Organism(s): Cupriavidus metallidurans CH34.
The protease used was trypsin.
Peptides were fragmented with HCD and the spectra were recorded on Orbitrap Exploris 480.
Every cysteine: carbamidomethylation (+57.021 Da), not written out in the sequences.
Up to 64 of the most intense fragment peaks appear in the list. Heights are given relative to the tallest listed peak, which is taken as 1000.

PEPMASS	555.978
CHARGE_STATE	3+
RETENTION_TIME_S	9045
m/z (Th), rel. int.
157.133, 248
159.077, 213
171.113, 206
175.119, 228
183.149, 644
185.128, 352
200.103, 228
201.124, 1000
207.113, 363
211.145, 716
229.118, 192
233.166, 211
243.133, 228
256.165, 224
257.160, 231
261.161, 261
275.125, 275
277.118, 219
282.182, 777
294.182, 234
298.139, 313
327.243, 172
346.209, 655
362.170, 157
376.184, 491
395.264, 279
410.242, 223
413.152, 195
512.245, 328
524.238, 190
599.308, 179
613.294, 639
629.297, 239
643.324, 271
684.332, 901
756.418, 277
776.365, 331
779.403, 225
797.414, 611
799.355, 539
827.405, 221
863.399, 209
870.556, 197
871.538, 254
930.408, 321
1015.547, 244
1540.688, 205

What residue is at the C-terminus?
R (arginine).

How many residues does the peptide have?
Number of residues: 15.

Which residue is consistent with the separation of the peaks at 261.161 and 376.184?
The distance between the peaks is 115.023, which fits the residue mass of aspartate (D), 115.027.

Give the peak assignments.
175.119  y1+
512.245  y4+
613.294  y5+
684.332  y6+
797.414  y7+
261.161  b2+
376.184  b3+
756.418  b7+
779.403  y7-H2O+
233.166  a2+
282.182  internal PLA
362.170  internal FDV
395.264  internal PLAI

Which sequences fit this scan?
{"IFDVPLAILATSSYR": "99%"}

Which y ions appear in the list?
y1, y4, y5, y6 and y7.

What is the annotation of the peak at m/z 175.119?
The annotation at m/z 175.119 is y1+, which stands for the last residue (R), charge 1+.